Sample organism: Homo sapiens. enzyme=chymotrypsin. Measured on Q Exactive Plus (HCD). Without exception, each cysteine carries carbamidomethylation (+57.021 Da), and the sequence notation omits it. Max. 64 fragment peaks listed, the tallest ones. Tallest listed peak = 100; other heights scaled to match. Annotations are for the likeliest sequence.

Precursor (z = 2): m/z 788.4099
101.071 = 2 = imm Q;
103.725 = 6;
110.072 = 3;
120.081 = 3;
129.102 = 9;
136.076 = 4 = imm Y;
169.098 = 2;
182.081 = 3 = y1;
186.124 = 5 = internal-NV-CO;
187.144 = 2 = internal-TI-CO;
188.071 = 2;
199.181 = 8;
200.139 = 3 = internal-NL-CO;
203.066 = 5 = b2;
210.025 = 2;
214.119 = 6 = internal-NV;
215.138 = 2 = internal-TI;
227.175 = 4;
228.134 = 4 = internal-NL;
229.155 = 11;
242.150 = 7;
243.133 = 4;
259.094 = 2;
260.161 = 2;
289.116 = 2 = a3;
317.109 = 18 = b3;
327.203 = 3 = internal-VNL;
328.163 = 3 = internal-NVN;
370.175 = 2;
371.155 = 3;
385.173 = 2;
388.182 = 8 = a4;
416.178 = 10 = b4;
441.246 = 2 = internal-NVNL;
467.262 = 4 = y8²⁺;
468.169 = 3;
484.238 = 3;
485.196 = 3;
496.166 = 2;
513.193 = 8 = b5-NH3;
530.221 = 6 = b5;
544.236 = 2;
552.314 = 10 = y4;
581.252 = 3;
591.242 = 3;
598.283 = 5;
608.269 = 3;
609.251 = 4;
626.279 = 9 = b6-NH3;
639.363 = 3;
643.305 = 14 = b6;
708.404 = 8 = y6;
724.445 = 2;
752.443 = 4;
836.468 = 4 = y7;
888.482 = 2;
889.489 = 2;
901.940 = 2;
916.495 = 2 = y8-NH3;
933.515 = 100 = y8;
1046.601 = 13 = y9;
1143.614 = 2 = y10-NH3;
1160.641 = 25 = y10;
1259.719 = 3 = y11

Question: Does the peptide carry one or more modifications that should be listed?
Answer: No reportable modification.

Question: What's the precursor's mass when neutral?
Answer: Applying (m/z − 1.00728) × 2 yields 1574.805 Da.

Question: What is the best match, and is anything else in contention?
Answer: SDNVNLPQGVRTIY (confident)

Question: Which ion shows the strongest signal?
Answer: m/z 933.515 represents y8, namely the last 8 residues (PQGVRTIY), charge 1+.

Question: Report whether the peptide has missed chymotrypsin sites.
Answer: It has none.

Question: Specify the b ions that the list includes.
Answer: b2, b3, b4, b5 and b6.

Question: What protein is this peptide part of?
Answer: Serine/threonine-protein kinase DCLK1 (DCLK1, O15075), residues 96 to 109; the same sequence is also encoded elsewhere (other genes: 1).